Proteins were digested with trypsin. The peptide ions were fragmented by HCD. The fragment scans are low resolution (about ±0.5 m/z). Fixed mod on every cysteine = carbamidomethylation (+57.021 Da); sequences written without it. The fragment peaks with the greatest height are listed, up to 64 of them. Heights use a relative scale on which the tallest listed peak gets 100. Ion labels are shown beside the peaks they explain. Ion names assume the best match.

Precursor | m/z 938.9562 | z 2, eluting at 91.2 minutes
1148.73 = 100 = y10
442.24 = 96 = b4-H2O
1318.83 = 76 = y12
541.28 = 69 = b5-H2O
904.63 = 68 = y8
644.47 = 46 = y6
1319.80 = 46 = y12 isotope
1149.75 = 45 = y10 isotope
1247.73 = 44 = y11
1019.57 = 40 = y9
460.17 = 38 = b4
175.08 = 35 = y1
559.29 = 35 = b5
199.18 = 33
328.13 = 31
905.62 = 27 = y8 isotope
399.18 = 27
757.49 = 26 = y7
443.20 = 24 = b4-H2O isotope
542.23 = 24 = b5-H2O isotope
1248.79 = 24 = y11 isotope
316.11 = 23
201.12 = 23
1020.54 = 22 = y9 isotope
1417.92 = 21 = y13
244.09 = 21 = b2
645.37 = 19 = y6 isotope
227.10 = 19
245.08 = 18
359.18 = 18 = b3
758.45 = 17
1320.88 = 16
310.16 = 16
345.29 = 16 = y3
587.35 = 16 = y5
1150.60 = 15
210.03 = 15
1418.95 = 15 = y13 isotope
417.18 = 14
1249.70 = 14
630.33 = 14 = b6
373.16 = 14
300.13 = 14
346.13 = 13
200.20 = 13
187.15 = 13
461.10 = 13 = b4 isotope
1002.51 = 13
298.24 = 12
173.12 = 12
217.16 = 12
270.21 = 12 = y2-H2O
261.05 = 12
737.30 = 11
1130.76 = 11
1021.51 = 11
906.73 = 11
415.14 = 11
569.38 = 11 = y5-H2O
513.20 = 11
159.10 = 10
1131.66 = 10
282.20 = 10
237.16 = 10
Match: [+43.0058]-AEDTVAVEDFLGQNGLR (0.85)
Modifications: carbamylation on the N-terminus | Chemical formula: C79H125N23O30 | Intensity explained: 67% | Cleavages seen: 13 of 16 | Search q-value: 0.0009 | Neutral mass: 1875.898 Da | Order not fixed by the main ion series: A1-E2, Q13-N14, G15-L16